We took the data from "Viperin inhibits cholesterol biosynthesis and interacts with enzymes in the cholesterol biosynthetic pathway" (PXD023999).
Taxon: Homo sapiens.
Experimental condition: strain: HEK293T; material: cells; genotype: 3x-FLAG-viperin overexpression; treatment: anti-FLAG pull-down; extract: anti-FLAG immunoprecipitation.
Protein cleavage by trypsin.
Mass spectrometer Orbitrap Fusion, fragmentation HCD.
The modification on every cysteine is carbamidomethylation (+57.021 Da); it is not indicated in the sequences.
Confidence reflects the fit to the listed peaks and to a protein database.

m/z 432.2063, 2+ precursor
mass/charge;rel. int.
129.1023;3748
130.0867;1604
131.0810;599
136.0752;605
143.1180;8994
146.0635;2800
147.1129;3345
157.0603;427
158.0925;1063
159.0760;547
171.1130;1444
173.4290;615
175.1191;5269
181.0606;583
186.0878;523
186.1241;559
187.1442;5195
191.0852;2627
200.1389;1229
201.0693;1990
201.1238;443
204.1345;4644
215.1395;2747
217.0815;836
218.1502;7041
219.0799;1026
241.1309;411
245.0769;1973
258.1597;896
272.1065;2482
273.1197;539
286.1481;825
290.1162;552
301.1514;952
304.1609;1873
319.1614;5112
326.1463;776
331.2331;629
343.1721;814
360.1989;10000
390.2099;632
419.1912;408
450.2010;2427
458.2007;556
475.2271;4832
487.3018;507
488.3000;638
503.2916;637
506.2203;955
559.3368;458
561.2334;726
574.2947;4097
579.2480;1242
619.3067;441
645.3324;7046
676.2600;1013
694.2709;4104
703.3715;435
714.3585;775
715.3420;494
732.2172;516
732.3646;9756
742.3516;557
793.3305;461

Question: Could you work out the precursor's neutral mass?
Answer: A neutral mass of 862.398 Da follows from (m/z − 1.00728) × 2.

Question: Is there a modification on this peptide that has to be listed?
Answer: Modifications to report: none.

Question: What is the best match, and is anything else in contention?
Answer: {"MSAVDGQR": "near certain"}

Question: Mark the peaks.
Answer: y_3 = 360.1989, y_7 = 732.3646, internal AV-CO = 143.1180, y_6 = 645.3324, y_1 = 175.1191, y_4 = 475.2271, y_5 = 574.2947, a_2 = 191.0852, b_3-H2O = 272.1065, b_2-H2O = 201.0693, internal AV = 171.1130, y_1-NH3 = 158.0925, b_2 = 219.0799, y_2-NH3 = 286.1481, y_3-NH3 = 343.1721, y_7-H2O = 714.3585, b_6 = 561.2334, internal SA-CO = 131.0810, y_4-NH3 = 458.2007, b_3 = 290.1162, internal SA = 159.0760, internal GQ = 186.0878, y_7-NH3 = 715.3420

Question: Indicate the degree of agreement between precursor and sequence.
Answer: Since the calculated m/z is 432.2056, the error works out to +1.6 ppm.

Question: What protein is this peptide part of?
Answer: DNA mismatch repair protein Msh2 (MSH2, P43246), residues 152 to 159.

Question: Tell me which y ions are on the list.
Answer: y1, y3, y4, y5, y6 and y7.

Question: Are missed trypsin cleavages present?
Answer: Zero missed sites.